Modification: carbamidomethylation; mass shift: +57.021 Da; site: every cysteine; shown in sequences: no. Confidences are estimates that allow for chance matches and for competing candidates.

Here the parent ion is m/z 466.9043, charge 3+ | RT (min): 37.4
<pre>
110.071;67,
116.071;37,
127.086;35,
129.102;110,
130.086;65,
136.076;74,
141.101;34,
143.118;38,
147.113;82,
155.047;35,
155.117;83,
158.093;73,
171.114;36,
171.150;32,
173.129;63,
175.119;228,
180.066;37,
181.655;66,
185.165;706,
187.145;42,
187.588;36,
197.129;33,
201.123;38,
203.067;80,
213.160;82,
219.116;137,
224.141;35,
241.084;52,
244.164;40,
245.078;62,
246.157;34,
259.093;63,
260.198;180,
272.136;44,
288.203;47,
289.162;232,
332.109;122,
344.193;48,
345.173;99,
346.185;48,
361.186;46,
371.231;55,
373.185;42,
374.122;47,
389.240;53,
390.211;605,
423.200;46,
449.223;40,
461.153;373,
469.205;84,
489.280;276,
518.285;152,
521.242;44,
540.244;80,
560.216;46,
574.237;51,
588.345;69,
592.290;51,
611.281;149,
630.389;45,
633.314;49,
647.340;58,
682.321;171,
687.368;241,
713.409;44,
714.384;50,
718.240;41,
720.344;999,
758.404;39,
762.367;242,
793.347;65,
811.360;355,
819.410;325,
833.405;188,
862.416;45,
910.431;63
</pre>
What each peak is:
y1 +R 175.119
y3 +GG 289.162
y4 +T 390.211
y5 +V 489.280
y6 +V 588.345
b4 469.205
b5 +A 540.244
b6 +A 611.281
b7 +A 682.321
b8 +E 811.360
b9 +V 910.431
y1-NH3 158.093
y3-NH3 272.136
y4-NH3 373.185
b8-H2O 793.347
H immonium 110.071
Sequence: TETHAAAEVVTGGR (near certain, 99%)
Modifications: none
Elemental formula: C57H95N19O22
Calculated mass: 1397.6899 Da
Precursor error: +0.8 ppm
Matched intensity: 30%
Protein: Probable fatty-acid-CoA ligase FadD34 (Fatty-acid-CoA synthetase) (Fatty-acid-CoA synthase) (fadD34, L7N699)
Taxon: Mycobacterium tuberculosis
Precursor neutral mass: 1397.691 Da

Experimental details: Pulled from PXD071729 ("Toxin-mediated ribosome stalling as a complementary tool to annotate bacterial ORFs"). The sample was prepared from Mycobacterium tuberculosis H37Rv. Protein cleavage by trypsin. MS/MS acquired on Orbitrap Eclipse.